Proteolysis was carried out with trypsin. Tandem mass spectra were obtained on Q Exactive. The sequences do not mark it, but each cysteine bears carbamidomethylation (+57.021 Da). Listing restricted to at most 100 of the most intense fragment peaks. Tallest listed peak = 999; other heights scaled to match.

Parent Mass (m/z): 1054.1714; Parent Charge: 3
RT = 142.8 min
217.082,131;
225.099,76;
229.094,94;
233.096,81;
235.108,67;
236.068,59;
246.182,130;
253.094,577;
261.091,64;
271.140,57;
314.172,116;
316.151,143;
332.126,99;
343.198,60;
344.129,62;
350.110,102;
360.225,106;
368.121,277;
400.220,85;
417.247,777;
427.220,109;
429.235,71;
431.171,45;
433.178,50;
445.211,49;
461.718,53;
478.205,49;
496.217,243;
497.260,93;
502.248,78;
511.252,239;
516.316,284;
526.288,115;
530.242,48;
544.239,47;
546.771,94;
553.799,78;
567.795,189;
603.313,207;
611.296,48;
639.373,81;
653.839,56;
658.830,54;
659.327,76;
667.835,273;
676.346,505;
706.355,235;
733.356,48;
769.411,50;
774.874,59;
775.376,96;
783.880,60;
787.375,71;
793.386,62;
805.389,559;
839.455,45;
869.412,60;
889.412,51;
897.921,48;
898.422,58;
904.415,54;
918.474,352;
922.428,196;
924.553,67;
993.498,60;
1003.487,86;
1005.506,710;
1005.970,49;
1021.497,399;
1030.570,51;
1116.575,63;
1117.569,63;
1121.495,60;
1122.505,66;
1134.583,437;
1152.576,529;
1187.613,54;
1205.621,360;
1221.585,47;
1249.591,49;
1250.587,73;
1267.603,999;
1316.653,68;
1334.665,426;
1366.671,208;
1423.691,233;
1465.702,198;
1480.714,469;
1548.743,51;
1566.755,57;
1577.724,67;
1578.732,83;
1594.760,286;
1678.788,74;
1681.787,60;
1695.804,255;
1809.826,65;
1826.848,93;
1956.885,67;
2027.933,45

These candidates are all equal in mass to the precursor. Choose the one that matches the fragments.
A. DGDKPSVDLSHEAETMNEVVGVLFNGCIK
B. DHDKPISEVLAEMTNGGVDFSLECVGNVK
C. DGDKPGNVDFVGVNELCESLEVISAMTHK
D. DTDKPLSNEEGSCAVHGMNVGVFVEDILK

B, which is DHDKPISEVLAEMTNGGVDFSLECVGNVK. b and y ions matched to peaks: 2 for A, 37 for B, 0 for C and 1 for D.

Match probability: 98%
Matched peaks: internal SE 217.082, a2 225.099, internal NGG 229.094, internal MT 233.096, internal FS 235.108, y2 246.182, b2 253.094, internal EM 261.091, internal VGN 271.140, internal LAE 314.172, internal SEV 316.151, internal AEM 332.126, y3-17 343.198, b3-18 350.110, y3 360.225, b3 368.121, y4-17 400.220, y4 417.247, internal PISE 427.220, internal ISEV 429.235, internal CVGN 431.171, internal AEMT 433.178, internal LAEM 445.211, b8^2 461.718, b4-18 478.205, b4 496.217, b9-18^2 502.248, b9^2 511.252, y5 516.316, internal PISEV 526.288, b10^2 567.795, b11^2 603.313, internal PISEVL 639.373, b12-18^2 658.830, y6-17 659.327, b12^2 667.835, y6 676.346, b6 706.355, b13^2 733.356, b14-18^2 774.874, b7-18 775.376, b14^2 783.880, y7-18 787.375, b7 793.386, y7 805.389, b16^2 869.412, b17-17^2 889.412, b17^2 897.921, b17^2+i 898.422, b8-18 904.415, y8 918.474, b8 922.428, a9 993.498, b9-18 1003.487, y9 1005.506, b9 1021.497, b10-18 1116.575, b10 1134.583, y10 1152.576, b11-18 1187.613, b11 1205.621, y11-18 1249.591, y11-17 1250.587, y11 1267.603, b12-18 1316.653, b12 1334.665, y12 1366.671, y13 1423.691, b13 1465.702, y14 1480.714, b14-18 1548.743, b14 1566.755, y15-17 1577.724, y15-17+i 1578.732, y15 1594.760, y16-17 1678.788, y16 1695.804, y17-17 1809.826, y17 1826.848